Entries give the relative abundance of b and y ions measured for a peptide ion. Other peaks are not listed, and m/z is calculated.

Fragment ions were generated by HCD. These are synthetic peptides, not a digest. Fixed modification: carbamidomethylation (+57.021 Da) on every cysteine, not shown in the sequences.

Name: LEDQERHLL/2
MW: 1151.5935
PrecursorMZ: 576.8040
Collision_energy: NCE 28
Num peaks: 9
243.1339 29 b_2
245.1860 23 y_2
454.7147 93 b_7^2
455.7407 30 y_7^2
511.2567 100 b_8^2
520.2620 70 y_8^2
795.4471 25 y_6
908.4221 70 b_7
910.4741 58 y_7

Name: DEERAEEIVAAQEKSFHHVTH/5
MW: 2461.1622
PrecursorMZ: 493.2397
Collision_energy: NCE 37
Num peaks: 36
129.0659 4 y_2^2
156.0768 100 y_1
245.0768 19 b_2
247.1295 22 y_4^2
257.1244 65 y_2
265.6139 3 b_4^2
301.1324 1 b_5^2
315.6590 5 y_5^2
356.1928 22 y_3
365.6537 2 b_6^2
374.1194 1 b_3
417.2073 3 y_10^3
432.7092 5 y_7^2
440.8863 20 y_11^3
464.5653 22 y_12^3
493.2518 27 y_4
496.7567 9 y_8^2
497.5881 8 y_13^3
530.2205 11 b_4
561.2780 13 y_9^2
601.2576 8 b_5
607.2884 2 b_11^2
625.3073 6 y_10^2
630.3107 13 y_5
660.8258 21 y_11^2
696.3444 27 y_12^2
730.3002 20 b_6
745.8786 5 y_13^2
777.3791 5 y_6
802.4206 2 y_14^2
859.3428 38 b_7
864.4111 16 y_7
972.4269 6 b_8
992.5061 6 y_8
1103.5298 1 b_19^2
1121.5487 4 y_9

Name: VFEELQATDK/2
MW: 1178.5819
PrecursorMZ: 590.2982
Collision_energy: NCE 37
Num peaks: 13
147.1128 25 y_1
247.1441 76 b_2
262.1397 39 y_2
338.1872 2 y_6^2
363.1874 70 y_3
376.1867 11 b_3
434.2245 100 y_4
505.2293 4 b_4
562.2831 46 y_5
675.3672 60 y_6
804.4098 60 y_7
933.4524 88 y_8
1080.5208 26 y_9

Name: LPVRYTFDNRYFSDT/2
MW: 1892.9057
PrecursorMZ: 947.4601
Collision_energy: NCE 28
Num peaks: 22
120.0655 1 y_1
211.1441 2 b_2
466.3136 5 b_4
469.1929 1 y_4
629.3770 1 b_5
631.8356 7 b_10^2
713.3673 2 b_11^2
730.4246 1 b_6
786.9016 2 b_12^2
788.3574 1 y_6
792.8575 1 y_12^2
830.4175 2 b_13^2
842.3917 1 y_13^2
877.4930 2 b_7
887.9310 100 b_14^2
890.9181 1 y_14^2
902.4003 54 y_7
992.5200 60 b_8
1017.4272 3 y_8
1164.4956 1 y_9
1265.5433 2 y_10
1428.6067 3 y_11

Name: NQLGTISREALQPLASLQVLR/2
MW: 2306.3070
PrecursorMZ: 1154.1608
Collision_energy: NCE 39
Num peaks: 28
175.1190 100 y_1
243.1088 98 b_2
288.2030 14 y_2
356.1928 29 b_3
387.2714 9 y_3
413.2143 11 b_4
514.2620 8 b_5
515.3300 6 y_4
592.3251 6 b_11^2
628.4141 8 y_5
656.3544 8 b_12^2
715.4461 14 y_6
786.4832 16 y_7
797.4754 8 y_14^2
840.9914 5 y_15^2
870.4792 10 b_8
899.5673 4 y_8
976.5680 4 y_18^2
996.6201 71 y_9
999.5218 9 b_9
1033.1100 6 y_19^2
1070.5588 8 b_10
1124.6786 28 y_10
1183.6429 22 b_11
1237.7627 17 y_11
1308.7998 32 y_12
1311.7015 59 b_12
1437.8424 21 y_13